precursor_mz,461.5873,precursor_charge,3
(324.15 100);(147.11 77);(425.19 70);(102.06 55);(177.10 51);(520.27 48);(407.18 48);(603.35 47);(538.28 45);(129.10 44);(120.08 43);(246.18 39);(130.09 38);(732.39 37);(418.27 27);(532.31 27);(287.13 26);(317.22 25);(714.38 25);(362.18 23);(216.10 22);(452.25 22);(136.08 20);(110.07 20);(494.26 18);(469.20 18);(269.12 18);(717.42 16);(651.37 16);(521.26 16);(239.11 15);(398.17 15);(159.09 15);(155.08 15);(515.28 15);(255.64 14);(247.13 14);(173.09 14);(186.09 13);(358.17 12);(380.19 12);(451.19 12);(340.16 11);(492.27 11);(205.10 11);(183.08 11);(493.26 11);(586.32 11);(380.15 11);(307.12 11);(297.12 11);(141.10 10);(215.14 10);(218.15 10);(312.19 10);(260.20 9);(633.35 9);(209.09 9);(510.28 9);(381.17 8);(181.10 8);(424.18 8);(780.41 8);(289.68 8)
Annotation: immonium E at 102.06; immonium H at 110.07; y1-H2O at 129.10; y1-NH3 at 130.09; y1 at 147.11; int(TA-H2O) at 155.08; immonium W at 159.09; int(TA) at 173.09; int(AN) at 186.09; int(TL) at 215.14; int(NT) at 216.10; int(HT) at 239.11; y2 at 246.18; int(ANT-H2O) at 269.12; int(ANT) at 287.13; y3 at 317.22; b2 at 324.15; int(ANTA) at 358.17; b3-H2O at 407.18; y4 at 418.27; b3 at 425.19; a4 at 510.28; y5-NH3 at 515.28; b4-H2O at 520.27; y5 at 532.31; b4 at 538.28; y6-NH3 at 586.32; y6 at 603.35; b5-H2O at 633.35; b5 at 651.37; y7-H2O at 714.38; y7 at 732.39; b6 at 780.41
Candidate: WHTLIEANTAVK, probability 0.99
PTMs: none | Elemental formula: C63H99N17O18 | Monoisotopic mass: 1381.7354 Da | Cleavages seen: 10 of 11 | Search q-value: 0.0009 | Source protein: Small ribosomal subunit protein eS1 (rps-3A, P48154) | Location: 115-126

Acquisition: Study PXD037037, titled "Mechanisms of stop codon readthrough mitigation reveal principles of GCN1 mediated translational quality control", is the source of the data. The study covers Caenorhabditis elegans and Homo sapiens. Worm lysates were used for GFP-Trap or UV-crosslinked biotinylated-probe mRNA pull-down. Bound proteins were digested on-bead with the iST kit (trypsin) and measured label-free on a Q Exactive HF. Digestion: trypsin. Note that the data were acquired on Q Exactive HF with HCD fragmentation.